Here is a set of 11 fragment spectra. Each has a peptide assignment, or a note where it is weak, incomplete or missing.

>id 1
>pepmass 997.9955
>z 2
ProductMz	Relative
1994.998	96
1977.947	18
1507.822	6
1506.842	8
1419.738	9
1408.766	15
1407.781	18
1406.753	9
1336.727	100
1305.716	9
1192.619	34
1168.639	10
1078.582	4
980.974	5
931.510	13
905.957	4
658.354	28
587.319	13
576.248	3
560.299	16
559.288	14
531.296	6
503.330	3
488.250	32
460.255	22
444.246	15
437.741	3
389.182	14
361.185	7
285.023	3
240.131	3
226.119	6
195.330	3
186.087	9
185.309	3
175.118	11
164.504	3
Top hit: ANFNENINFSGHFSLKR (prob. 0.99)
Elemental formula: C89H131N27O26
Calculated mass: 1993.9759 Da
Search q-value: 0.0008
Precursor neutral mass: 1993.976 Da
Order taken from the database: A1-N2, F3-E5, S10-F13, S14-K16
Assignments: 175.118 is y_1; 503.330 is y_4; 931.510 is y_8; 1078.582 is y_9; 1192.619 is y_10; 1305.716 is y_11; 1419.738 is y_12; 186.087 is b_2; 576.248 is b_5

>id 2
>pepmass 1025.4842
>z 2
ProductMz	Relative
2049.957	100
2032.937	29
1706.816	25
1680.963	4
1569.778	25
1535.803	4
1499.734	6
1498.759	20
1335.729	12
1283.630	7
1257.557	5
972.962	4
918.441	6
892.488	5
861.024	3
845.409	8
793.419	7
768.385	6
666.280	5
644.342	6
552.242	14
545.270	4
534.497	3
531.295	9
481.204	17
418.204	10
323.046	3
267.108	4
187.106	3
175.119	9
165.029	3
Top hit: DVEHANTNNYVYVIGADR (prob. 0.99)
Elemental formula: C88H132N26O31
Calculated mass: 2048.9552 Da
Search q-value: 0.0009
Precursor neutral mass: 2048.954 Da
Order taken from the database: D1-V2, N8-Y10, Y12-V13, A16-D17
Assignments: 175.119 is y_1; 418.204 is y_4; 531.295 is y_5; 793.419 is y_7; 892.488 is y_8; 1283.630 is y_11; 1569.778 is y_14; 1706.816 is y_15; 918.441 is y_16++; 481.204 is b_4; 552.242 is b_5; 666.280 is b_6; 1257.557 is b_11; 845.409 is b_15++; 187.106 is a_2; 2049.957 is precursor; 267.108 is EH internal

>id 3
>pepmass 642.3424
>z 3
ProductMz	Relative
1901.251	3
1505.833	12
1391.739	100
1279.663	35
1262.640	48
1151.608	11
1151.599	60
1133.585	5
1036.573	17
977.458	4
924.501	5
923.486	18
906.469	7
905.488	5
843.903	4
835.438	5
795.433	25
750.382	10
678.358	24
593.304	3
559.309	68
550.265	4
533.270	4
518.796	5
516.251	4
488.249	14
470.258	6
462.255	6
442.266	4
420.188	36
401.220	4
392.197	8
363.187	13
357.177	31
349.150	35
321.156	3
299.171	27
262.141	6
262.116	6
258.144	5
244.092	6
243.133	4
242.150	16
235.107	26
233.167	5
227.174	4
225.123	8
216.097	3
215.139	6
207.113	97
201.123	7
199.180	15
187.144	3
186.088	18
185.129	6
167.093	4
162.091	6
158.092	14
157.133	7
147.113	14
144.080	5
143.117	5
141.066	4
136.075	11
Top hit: SFNAILQDIQVHPVTDK (prob. 0.99)
Elemental formula: C86H137N23O27
Calculated mass: 1924.0054 Da
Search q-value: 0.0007
Precursor neutral mass: 1924.005 Da
Order taken from the database: S1-F2, V11-H12
Assignments: 147.113 is y_1; 262.141 is y_2; 363.187 is y_3; 462.255 is y_4; 559.309 is y_5; 795.433 is y_7; 923.486 is y_8; 1036.573 is y_9; 518.796 is y_9++; 1151.608 is y_10; 1279.663 is y_11; 1505.833 is y_13; 235.107 is b_2; 349.150 is b_3; 420.188 is b_4; 533.270 is b_5; 678.358 is y_6-H2O; 905.488 is y_8-H2O; 906.469 is y_8-NH3; 1133.585 is y_10-H2O; 1262.640 is y_11-NH3; 516.251 is b_5-NH3; 207.113 is a_2; 321.156 is a_3; 157.133 is AI-CO internal; 158.092 is NA-CO internal; 185.129 is AI internal; 186.088 is NA internal; 199.180 is IL-CO internal; 201.123 is VT internal; 216.097 is QD-CO internal; 227.174 is IL internal; 242.150 is LQ internal; 244.092 is QD internal; 299.171 is NAI internal; 357.177 is LQD internal; 470.258 is ILQD internal

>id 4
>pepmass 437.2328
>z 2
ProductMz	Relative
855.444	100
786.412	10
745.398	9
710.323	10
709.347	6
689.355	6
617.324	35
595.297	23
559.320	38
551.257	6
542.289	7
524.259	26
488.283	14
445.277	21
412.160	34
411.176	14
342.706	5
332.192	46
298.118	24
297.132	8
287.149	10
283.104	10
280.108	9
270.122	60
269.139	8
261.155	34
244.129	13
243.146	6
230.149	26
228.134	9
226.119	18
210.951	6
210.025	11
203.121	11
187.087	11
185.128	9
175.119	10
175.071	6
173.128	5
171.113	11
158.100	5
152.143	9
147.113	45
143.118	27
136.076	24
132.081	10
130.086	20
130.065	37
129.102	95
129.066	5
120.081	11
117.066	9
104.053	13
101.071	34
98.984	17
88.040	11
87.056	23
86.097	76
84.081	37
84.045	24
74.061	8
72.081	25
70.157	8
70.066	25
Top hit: QWNLANK (prob. 0.99)
Elemental formula: C39H60N12O11
Calculated mass: 872.4505 Da
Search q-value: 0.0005
Precursor neutral mass: 872.451 Da
Order taken from the database: none
Assignments: 147.113 is y_1; 261.155 is y_2; 332.192 is y_3; 445.277 is y_4; 559.320 is y_5; 745.398 is y_6; 129.102 is y_1-H2O; 130.086 is y_1-NH3; 243.146 is y_2-H2O; 244.129 is y_2-NH3; 542.289 is y_5-NH3; 297.132 is b_2-H2O; 298.118 is b_2-NH3; 411.176 is b_3-H2O; 412.160 is b_3-NH3; 524.259 is b_4-H2O; 595.297 is b_5-H2O; 709.347 is b_6-H2O; 710.323 is b_6-NH3; 101.071 is a_1; 287.149 is a_2; 84.045 is immonium Q-NH3; 84.081 is immonium K-NH3; 86.097 is immonium L/I; 87.056 is immonium N

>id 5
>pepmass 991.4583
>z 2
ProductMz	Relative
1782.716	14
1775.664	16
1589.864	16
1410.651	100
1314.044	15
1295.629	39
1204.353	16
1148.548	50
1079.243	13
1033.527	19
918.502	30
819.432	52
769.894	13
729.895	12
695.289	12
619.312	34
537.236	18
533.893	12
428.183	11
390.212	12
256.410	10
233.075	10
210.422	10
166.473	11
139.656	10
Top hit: AGTNEVDFDDVSITQNTR (prob. 0.90)
Elemental formula: C81H128N24O34
Calculated mass: 1980.9025 Da
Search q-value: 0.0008
Precursor neutral mass: 1980.902 Da
Order taken from the database: A1-V6, S12-I13, T14-Q15, N16-R18
Assignments: 390.212 is y_3; 619.312 is y_5; 819.432 is y_7; 918.502 is y_8; 1033.527 is y_9; 1148.548 is y_10; 1295.629 is y_11; 1410.651 is y_12

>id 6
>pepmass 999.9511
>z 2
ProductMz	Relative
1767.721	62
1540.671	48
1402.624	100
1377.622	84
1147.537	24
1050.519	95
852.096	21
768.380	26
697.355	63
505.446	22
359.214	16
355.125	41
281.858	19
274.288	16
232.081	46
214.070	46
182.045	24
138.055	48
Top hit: GLSNSYTETDYAGGSYSVK (prob. 0.90)
Elemental formula: C86H127N21O34
Calculated mass: 1997.8854 Da
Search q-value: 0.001
Precursor neutral mass: 1997.888 Da
Order taken from the database: G1-S5, T7-E8, T9-Y11, G13-K19
Assignments: 697.355 is y_7; 768.380 is y_8; 1147.537 is y_11; 1377.622 is y_13; 1540.671 is y_14

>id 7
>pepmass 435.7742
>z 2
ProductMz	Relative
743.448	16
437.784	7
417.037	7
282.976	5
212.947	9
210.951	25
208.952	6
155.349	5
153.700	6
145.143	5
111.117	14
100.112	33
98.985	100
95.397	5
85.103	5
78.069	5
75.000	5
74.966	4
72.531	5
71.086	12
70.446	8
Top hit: no peptide assigned
Precursor neutral mass: 869.534 Da

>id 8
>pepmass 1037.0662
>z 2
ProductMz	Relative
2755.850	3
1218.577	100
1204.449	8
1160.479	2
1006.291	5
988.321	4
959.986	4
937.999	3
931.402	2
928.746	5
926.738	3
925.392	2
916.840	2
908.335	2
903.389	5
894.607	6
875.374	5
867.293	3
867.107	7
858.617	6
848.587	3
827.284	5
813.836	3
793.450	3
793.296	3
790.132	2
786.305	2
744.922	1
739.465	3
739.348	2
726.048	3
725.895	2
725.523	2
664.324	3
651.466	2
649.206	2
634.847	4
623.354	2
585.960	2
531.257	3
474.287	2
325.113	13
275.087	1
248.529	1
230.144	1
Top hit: no confident match
Precursor neutral mass: 2072.118 Da

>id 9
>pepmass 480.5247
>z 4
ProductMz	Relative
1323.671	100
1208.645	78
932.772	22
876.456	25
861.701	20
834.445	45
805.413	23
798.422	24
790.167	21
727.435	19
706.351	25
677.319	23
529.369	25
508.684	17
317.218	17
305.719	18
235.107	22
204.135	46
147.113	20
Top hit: unassigned
Precursor neutral mass: 1918.070 Da

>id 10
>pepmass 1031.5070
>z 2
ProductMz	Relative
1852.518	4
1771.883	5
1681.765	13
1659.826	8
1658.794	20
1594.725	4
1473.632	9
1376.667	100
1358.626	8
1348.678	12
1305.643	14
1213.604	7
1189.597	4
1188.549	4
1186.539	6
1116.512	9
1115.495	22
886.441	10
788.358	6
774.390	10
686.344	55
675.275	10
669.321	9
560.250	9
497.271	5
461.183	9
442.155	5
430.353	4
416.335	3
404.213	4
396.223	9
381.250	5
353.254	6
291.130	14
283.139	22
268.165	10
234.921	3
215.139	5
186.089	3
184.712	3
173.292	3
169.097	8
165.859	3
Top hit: unassigned
Precursor neutral mass: 2060.999 Da

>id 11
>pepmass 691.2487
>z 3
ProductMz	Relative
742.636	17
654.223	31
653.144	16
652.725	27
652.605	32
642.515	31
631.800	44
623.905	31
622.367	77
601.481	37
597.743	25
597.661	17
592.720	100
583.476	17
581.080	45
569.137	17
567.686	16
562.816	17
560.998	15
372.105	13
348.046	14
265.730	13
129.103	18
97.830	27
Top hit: unknown
Precursor neutral mass: 2070.724 Da

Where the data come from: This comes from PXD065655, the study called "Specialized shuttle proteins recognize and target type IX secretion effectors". Material from Flavobacterium johnsoniae was analysed. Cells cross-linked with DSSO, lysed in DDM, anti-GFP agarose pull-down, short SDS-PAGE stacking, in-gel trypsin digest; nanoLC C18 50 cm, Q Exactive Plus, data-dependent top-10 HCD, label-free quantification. The peptides come from proteins digested with trypsin. Instrument of acquisition: Q Exactive Plus. The peak lists were processed by MaxQuant, which moves fragments of known charge to their 1+ m/z.